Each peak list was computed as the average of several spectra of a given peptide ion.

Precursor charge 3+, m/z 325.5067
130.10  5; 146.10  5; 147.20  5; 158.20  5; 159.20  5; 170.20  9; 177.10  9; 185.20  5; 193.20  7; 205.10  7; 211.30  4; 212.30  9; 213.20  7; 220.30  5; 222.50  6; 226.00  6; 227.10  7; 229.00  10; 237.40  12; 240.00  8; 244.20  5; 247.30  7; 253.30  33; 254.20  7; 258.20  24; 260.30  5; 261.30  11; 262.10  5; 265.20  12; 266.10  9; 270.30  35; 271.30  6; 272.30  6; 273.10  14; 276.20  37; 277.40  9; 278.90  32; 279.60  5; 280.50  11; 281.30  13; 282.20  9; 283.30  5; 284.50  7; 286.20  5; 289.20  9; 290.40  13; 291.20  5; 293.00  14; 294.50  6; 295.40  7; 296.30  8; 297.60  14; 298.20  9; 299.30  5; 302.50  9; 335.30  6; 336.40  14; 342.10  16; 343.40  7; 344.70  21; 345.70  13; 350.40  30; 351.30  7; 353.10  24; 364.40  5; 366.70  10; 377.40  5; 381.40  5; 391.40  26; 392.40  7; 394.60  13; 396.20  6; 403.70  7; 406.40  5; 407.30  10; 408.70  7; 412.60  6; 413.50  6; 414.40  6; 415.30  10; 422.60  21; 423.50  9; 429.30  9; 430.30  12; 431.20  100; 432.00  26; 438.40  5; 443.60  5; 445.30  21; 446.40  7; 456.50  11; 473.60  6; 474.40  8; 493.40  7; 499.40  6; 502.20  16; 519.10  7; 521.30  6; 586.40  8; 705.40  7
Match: IRWQDEK, 0.98
Elemental formula: C43H67N13O13; Explained intensity: 31%; Source protein: Uncharacterized Nudix hydrolase P35G2.12 (SPBP35G2.12, Q9P791); Residues whose order the peaks leave open: none
Assigned peaks:
y1 147.20
imm W 159.20
b3²⁺ 229.00
b2-NH3 253.30
y2-H2O 258.20
b2 270.30
y2 276.20
b4²⁺ 293.00
b5²⁺ 350.40
y3 391.40
y3 13C 392.40
y6²⁺ 431.20
b3 456.50
y5 705.40

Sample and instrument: The sample under study is from Schizosaccharomyces pombe. Acquired with CID fragmentation. Expect fragment mass errors of up to 0.5 m/z.